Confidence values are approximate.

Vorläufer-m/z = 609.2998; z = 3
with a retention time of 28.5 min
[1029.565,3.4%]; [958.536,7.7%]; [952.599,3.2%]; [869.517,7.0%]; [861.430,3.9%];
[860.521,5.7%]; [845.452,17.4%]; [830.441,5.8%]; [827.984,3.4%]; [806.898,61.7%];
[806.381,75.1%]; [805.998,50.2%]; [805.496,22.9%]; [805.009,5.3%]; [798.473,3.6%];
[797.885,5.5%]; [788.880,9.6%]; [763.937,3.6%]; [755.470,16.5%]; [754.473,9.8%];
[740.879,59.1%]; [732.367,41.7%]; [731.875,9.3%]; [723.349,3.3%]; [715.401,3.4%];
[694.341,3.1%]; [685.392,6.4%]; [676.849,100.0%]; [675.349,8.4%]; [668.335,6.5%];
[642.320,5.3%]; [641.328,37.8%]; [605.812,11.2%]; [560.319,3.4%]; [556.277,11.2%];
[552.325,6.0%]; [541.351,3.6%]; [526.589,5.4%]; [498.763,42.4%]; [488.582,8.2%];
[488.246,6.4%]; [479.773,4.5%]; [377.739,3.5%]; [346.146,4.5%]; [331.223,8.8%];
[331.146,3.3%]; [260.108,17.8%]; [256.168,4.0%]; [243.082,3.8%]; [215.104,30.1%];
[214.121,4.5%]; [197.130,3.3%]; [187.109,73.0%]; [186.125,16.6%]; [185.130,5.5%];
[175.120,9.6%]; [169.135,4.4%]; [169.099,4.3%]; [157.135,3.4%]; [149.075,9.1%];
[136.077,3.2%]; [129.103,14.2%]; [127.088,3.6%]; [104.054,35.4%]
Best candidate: DVMQAAVDVWHNERR
Probability correct: 0.99
Mods: none; Formula: C77H120N26O24S; Backbone bonds with an ion: 9 of 14; Source protein: Malate synthase G (glcB, A0A4P6HMY8); Order not fixed by the main ion series: D1-V2, V9-E13
Explained peaks:
[1029.565,3.4%] "?"; [958.536,7.7%] "?"; [952.599,3.2%] "?"; [869.517,7.0%] "?"; [861.430,3.9%] "?";
[860.521,5.7%] "?"; [845.452,17.4%] "?"; [830.441,5.8%] "?"; [827.984,3.4%] "?"; [806.898,61.7%] "?";
[806.381,75.1%] "?"; [805.998,50.2%] "?"; [805.496,22.9%] "?"; [805.009,5.3%] "?"; [798.473,3.6%] "?";
[797.885,5.5%] "y13-NH3^2+"; [788.880,9.6%] "?"; [763.937,3.6%] "?"; [755.470,16.5%] "?"; [754.473,9.8%] "?";
[740.879,59.1%] "y12^2+"; [732.367,41.7%] "y12-NH3^2+"; [731.875,9.3%] "y12-H2O^2+"; [723.349,3.3%] "?"; [715.401,3.4%] "?";
[694.341,3.1%] "y5-NH3"; [685.392,6.4%] "?"; [676.849,100.0%] "y11^2+"; [675.349,8.4%] "?"; [668.335,6.5%] "y11-NH3^2+";
[642.320,5.3%] "?"; [641.328,37.8%] "y10^2+"; [605.812,11.2%] "y9^2+"; [560.319,3.4%] "?"; [556.277,11.2%] "y8^2+";
[552.325,6.0%] "?"; [541.351,3.6%] "?"; [526.589,5.4%] "?"; [498.763,42.4%] "y7^2+"; [488.582,8.2%] "?";
[488.246,6.4%] "?"; [479.773,4.5%] "?"; [377.739,3.5%] "?"; [346.146,4.5%] "b3"; [331.223,8.8%] "y2";
[331.146,3.3%] "int. MQA"; [260.108,17.8%] "int. MQ"; [256.168,4.0%] "?"; [243.082,3.8%] "?"; [215.104,30.1%] "b2";
[214.121,4.5%] "?"; [197.130,3.3%] "?"; [187.109,73.0%] "a2"; [186.125,16.6%] "?"; [185.130,5.5%] "?";
[175.120,9.6%] "y1"; [169.135,4.4%] "?"; [169.099,4.3%] "?"; [157.135,3.4%] "?"; [149.075,9.1%] "?";
[136.077,3.2%] "?"; [129.103,14.2%] "?"; [127.088,3.6%] "?"; [104.054,35.4%] "imm. M"
Apparently also in the isolation window: TAKEAIALALGLDEAGRK (3+), giving 560.319 -> y5, 675.349 -> y6, 685.392 -> b7, 798.473 -> b8, 845.452 -> y8, 869.517 -> b9, 958.536 -> y9

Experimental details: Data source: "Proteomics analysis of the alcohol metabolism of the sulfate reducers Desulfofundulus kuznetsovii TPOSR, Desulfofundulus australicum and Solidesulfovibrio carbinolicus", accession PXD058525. Conditions of this sample: material: cells; genotype: wild type; treatment: electron donor: ethanol; dose: 20 mM; medium: sulfate basal medium with cobalt and vitamin B12; time: mid-exponential phase. The protease used was trypsin. Instrument and fragmentation method: Orbitrap Exploris 480, HCD.